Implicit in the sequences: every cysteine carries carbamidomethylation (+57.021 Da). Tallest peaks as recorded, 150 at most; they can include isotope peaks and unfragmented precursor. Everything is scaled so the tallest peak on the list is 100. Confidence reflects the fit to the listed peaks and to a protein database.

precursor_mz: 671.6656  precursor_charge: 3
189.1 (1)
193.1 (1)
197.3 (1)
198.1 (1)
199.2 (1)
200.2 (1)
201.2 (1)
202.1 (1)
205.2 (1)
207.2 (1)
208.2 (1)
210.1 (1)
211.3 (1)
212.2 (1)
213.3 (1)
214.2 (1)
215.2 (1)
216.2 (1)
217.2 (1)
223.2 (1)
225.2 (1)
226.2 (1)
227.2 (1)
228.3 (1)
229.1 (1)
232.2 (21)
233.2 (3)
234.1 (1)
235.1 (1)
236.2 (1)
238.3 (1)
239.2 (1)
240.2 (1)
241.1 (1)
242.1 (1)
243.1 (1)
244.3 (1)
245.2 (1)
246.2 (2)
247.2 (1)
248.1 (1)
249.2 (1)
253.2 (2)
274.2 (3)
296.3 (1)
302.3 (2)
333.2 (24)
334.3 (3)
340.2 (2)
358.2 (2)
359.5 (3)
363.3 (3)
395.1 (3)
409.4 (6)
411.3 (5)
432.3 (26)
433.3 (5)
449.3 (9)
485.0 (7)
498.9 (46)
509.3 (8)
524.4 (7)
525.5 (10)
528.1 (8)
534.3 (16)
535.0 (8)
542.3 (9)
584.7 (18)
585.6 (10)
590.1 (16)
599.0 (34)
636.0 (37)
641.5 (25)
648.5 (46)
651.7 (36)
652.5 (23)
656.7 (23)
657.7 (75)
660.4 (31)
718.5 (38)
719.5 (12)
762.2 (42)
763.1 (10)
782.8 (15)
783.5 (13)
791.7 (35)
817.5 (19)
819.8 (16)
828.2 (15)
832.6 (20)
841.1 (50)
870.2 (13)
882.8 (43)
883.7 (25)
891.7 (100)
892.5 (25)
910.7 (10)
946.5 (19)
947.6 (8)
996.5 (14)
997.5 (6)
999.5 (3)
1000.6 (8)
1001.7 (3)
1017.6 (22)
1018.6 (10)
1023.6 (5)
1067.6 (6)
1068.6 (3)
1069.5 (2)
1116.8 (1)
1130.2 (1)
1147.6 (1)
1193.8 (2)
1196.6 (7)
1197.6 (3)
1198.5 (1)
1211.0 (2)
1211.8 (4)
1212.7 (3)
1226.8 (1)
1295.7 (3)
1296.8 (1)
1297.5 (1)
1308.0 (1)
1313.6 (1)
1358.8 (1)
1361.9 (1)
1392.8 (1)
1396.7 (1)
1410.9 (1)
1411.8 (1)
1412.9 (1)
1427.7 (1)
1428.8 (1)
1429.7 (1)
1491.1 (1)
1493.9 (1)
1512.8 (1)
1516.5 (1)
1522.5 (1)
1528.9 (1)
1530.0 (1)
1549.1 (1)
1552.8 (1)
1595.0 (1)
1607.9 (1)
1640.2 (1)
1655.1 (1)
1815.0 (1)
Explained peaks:
232.2: y2+
333.2: y3+
432.3: y4+
302.3: y5++
718.5: y6+
817.5: y7+
409.4: y7++
946.5: y8+
1017.6: y9+
509.3: y9++
340.2: y9+++
253.2: b2+
411.3: b4+
524.4: b5+
783.5: b7+
449.3: b8++
996.5: b9+
498.9: b9++
1067.6: b10+
534.3: b10++
1196.6: b11+
599.0: b11++
1295.7: b12+
648.5: b12++
791.7: b14++
841.1: b15++
891.7: b16++
999.5: y9-H2O+
1000.6: y9-NH3+
525.5: b10-H2O++
782.8: b14-H2O++ or b14-NH3++
433.3: y4+ isotope
719.5: y6+ isotope
947.6: y8+ isotope
997.5: b9+ isotope
1001.7: y9-NH3+ isotope
1018.6: y9+ isotope
1068.6: b10+ isotope
1197.6: b11+ isotope
1296.8: b12+ isotope
Proposed sequence: DHASIQMNVAEVDK(+43.01)VTGR
Posterior probability: 90%
Calculated monoisotopic mass: 2011.9745 Da
Precursor error: +0.2 ppm
Explained intensity: 52%
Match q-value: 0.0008
Neutral mass: 2011.975 Da
Residues the ladder does not order: D1-H2, A3-S4, Q6-M7, G17-R18

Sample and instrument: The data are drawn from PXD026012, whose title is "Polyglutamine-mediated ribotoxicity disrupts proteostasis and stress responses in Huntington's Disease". Species in the dataset: Homo sapiens and Mus musculus. The study asks how polyglutamine-expanded huntingtin disrupts translation, leading to ribosome pausing, collisions and eIF5A depletion in Huntington's disease models. Proteomics was done on isolated polysomes, including RNase-digested polysomes, and on detergent-resistant aggregate fractions from HD mouse brain and cultured cells. Sample conditions: method: CID, ion trap MS/MS peak list (MaxQuant). The protease here was trypsin. Low-resolution MS/MS; allow 0.5 m/z on fragment masses.